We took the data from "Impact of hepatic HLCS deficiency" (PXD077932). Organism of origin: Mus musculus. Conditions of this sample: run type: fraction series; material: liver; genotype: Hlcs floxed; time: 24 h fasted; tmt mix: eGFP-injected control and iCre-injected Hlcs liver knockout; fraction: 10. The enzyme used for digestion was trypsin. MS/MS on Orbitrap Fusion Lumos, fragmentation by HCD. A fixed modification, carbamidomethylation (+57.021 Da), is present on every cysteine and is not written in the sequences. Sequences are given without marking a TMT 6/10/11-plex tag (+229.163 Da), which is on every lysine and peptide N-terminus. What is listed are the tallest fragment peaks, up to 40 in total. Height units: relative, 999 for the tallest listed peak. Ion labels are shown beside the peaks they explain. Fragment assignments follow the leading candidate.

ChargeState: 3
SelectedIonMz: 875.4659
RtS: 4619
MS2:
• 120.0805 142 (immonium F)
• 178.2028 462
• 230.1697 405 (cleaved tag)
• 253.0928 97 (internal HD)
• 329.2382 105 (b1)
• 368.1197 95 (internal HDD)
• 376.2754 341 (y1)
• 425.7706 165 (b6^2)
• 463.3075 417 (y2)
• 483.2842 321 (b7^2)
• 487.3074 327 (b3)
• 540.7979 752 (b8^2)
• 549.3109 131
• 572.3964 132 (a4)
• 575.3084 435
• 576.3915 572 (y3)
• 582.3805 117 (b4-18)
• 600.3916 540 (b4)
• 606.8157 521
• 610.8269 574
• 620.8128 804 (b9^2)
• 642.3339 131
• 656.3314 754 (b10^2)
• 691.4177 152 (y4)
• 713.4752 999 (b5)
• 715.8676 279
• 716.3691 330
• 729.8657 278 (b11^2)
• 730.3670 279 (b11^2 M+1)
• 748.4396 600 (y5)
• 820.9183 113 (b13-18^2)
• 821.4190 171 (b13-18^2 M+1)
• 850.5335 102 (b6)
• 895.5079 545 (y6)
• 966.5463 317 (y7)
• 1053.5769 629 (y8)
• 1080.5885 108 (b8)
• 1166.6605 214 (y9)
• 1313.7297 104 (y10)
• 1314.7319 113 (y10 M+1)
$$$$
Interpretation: VASILHDDCAFLSAFGDLSK - 99%
Calculated monoisotopic mass: 2623.3722 Da
Mass error: +1.4 ppm
Bond coverage: 18 of 19
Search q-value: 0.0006
Protein: Endoplasmic reticulum resident protein 44 (Erp44, Q9D1Q6)
Residues: 181-200
Protein's organism: Mus musculus
Measured neutral mass: 2623.376 Da
Stretches of unproven order: A2-S3